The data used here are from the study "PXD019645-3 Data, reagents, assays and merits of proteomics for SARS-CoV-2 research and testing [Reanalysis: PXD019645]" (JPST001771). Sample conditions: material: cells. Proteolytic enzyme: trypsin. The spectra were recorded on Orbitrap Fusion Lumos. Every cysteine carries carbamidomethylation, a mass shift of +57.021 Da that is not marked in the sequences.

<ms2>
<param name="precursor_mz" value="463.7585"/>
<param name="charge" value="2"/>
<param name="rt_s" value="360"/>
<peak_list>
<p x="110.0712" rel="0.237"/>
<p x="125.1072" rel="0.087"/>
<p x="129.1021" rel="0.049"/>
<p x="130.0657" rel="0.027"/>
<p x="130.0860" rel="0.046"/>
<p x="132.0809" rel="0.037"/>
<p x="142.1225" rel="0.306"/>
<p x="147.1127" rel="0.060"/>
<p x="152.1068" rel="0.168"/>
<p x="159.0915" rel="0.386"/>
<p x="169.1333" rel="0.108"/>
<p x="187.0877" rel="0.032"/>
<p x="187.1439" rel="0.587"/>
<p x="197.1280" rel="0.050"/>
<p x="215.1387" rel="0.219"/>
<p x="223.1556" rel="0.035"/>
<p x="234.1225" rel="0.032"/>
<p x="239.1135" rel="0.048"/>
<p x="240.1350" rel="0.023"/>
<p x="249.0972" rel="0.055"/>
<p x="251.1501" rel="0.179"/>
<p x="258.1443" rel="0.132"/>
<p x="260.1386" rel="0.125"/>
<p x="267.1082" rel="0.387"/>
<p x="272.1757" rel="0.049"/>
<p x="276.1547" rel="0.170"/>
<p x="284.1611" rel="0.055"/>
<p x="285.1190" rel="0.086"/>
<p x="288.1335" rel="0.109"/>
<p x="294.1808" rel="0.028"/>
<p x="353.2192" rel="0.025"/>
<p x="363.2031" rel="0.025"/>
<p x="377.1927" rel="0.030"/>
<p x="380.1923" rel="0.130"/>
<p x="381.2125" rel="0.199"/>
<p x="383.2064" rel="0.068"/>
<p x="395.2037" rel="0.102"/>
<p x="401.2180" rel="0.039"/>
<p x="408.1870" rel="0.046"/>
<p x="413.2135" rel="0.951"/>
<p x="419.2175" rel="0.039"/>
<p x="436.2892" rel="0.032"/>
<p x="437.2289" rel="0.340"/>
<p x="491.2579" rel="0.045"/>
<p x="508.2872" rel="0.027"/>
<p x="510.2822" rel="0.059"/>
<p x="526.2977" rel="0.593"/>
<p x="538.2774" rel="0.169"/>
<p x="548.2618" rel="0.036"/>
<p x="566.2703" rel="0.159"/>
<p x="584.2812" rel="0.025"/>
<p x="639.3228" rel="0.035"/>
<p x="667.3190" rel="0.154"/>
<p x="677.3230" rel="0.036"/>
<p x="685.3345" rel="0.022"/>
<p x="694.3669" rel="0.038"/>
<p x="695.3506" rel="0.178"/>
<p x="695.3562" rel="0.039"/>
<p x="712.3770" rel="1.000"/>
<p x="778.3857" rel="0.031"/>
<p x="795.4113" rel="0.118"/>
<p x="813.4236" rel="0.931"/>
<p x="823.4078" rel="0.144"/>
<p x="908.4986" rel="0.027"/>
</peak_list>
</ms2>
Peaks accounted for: 147.1127 -> y1+; 276.1547 -> y2+; 413.2135 -> y3+; 526.2977 -> y4+; 712.3770 -> y5+; 813.4236 -> y6+; 215.1387 -> b2+; 401.2180 -> b3+; 129.1021 -> y1-H2O+; 130.0860 -> y1-NH3+; 258.1443 -> y2-H2O+; 395.2037 -> y3-H2O+; 508.2872 -> y4-H2O+; 694.3669 -> y5-H2O+; 695.3506 -> y5-NH3+; 795.4113 -> y6-H2O+; 197.1280 -> b2-H2O+; 383.2064 -> b3-H2O+; 187.1439 -> a2+; 223.1556 -> internal LH-CO; 239.1135 -> internal HE-CO; 249.0972 -> internal HE-H2O; 251.1501 -> internal LH; 260.1386 -> internal TW-CO; 267.1082 -> internal HE; 288.1335 -> internal TW; 380.1923 -> internal LHE; 437.2289 -> internal WLH; 538.2774 -> internal TWLH; 566.2703 -> internal WLHE; 110.0712 -> immonium H; 159.0915 -> immonium W
Proposed sequence: LTWLHEK
Est. probability: 99%
Mods: none
Monoisotopic mass: 925.5022 Da
Precursor mass error: +0.3 ppm
Intensity explained: 79%
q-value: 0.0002